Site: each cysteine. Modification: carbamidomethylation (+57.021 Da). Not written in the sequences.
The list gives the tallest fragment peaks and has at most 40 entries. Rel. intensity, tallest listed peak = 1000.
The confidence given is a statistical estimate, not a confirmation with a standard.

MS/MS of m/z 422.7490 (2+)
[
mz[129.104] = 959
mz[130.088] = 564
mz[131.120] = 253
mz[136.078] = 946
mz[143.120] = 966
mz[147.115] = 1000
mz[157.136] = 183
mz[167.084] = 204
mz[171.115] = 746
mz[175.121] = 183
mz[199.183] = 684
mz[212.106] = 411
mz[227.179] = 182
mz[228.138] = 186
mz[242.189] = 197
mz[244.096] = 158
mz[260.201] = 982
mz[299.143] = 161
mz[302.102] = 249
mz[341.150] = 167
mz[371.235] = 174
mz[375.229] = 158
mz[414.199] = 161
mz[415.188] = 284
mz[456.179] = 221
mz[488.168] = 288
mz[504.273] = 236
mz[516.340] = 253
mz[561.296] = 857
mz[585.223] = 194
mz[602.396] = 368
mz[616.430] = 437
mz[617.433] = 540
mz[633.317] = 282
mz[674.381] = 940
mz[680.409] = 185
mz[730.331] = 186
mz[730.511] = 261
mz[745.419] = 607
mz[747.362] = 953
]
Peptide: VAIGEDLK (weak, 50%); else VALGEDLK (weak, 50%)
I/L variants: identical fragment masses.
Peak identities for the first candidate:
129.10,y1-H2O+
130.09,y1-NH3+
143.12,a2+
147.12,y1+
171.12,b2+
242.19,y2-H2O+
260.20,y2+
302.10,internal GED
375.23,y3+
415.19,internal IGED
504.27,y4+
561.30,y5+
674.38,y6+
745.42,y7+

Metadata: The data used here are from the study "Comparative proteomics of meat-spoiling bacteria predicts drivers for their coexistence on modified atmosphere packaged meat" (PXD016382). Sample details: material: bacterial cells; medium: meat simulation medium; time: exponential growth phase. The proteins were cleaved with trypsin. MS instrument: Q Exactive HF-X | fragmentation: HCD.